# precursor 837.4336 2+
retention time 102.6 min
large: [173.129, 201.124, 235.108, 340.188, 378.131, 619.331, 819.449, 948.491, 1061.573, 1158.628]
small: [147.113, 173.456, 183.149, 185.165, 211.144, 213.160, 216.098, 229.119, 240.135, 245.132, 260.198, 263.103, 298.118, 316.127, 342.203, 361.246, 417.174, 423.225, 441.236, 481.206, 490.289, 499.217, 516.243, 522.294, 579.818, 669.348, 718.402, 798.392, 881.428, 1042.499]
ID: VTGSGNPLETVEETLK
Assignment confidence: 99%
Modifications: none | Calculated monoisotopic mass: 1672.8519 Da | Error: +0.4 ppm | Cleavages seen: 11 of 15 | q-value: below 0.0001 | Neutral mass: 1672.853 Da | Order not shown by the fragments: V1-T2, G3-N6
Annotated peaks: y1 (147.11), a2 (173.13), internal PL-CO (183.15), b2 (201.12), internal PL (211.14), internal VE (229.12), b3-H2O (240.14), y2 (260.20), internal GSGN (316.13), internal PLE (340.19), y3 (361.25), internal PLET (441.24), y4 (490.29), b6-NH3 (499.22), b6 (516.24), y10++ (579.82), y5 (619.33), internal PLETVE (669.35), y6 (718.40), y7 (819.45), y8 (948.49), y9 (1061.57), y10 (1158.63)

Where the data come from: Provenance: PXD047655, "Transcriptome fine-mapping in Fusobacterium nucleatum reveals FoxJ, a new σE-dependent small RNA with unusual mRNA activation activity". The analysed material came from Fusobacterium nucleatum subsp. nucleatum ATCC 23726. The sample: strain: ATCC 23726; material: cells; genome: NZ_CP028109.1. Digestion enzyme: trypsin. Setup: Orbitrap Fusion, HCD.